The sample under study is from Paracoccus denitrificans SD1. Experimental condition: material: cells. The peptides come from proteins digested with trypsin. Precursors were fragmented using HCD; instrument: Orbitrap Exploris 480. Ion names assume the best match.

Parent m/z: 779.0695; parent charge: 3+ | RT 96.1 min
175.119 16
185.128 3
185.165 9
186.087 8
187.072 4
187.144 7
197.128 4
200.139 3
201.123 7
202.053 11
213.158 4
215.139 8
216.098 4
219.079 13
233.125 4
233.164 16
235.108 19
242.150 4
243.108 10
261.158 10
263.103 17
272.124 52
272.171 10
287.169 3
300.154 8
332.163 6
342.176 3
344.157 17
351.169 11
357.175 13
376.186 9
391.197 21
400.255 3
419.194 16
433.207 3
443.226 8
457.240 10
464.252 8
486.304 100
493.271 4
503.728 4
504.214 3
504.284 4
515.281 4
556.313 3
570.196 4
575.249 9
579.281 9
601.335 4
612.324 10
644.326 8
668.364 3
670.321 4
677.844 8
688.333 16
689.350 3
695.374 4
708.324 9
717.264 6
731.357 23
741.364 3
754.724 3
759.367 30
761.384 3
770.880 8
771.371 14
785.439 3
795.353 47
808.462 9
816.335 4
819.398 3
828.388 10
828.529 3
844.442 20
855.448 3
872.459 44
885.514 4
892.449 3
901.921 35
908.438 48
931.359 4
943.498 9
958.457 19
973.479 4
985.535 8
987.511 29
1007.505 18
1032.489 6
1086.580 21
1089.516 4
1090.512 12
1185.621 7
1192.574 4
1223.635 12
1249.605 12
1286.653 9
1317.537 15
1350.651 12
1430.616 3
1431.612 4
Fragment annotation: 351.169 = y3 | 464.252 = y4 | 579.281 = y5 | 708.324 = y6 | 795.353 = y7 | 908.438 = y8 | 1007.505 = y9 | 1192.574 = y11 | 1249.605 = y12 | 1350.651 = y13 | 219.079 = b2 | 332.163 = b3 | 575.249 = b5 | 688.333 = b6 | 759.367 = b7 | 872.459 = b8 | 985.535 = b9 | 1086.580 = b10 | 287.169 = y3-CH4SO | 400.255 = y4-CH4SO | 515.281 = y5-CH4SO | 644.326 = y6-CH4SO | 731.357 = y7-CH4SO | 844.442 = y8-CH4SO | 1286.653 = y13-CH4SO | 670.321 = b6-H2O | 695.374 = b7-CH4SO | 741.364 = b7-H2O | 216.098 = TGG internal | 243.108 = GGQ internal | 300.154 = DIA internal | 342.176 = GGQV internal | 344.157 = TGGQ internal | 357.175 = LQD internal | 504.214 = M[Oxidation]LQD internal
ID: AM[Oxidation]LQDIAILTGGQVISEDLGM[Oxidation]K - 99%
Modified residues: oxidation on M2 and oxidation on M21
Chemical formula: C99H171N25O35S2
Share of listed intensity explained: 41%
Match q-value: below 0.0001
From protein: Chaperonin GroEL (groEL1, A1B877)
Position in protein: 287-308
Taxon: Paracoccus denitrificans
Precursor neutral mass: 2334.187 Da
Probable co-eluting peptide: GVDFIFDGEMHVDSALDPTIR/3 at m/z 778.71, with 175.119 = y1 | 272.124 = b3 | 419.194 = b4 | 486.304 = y4 | 987.511 = y9 | 1223.635 = y11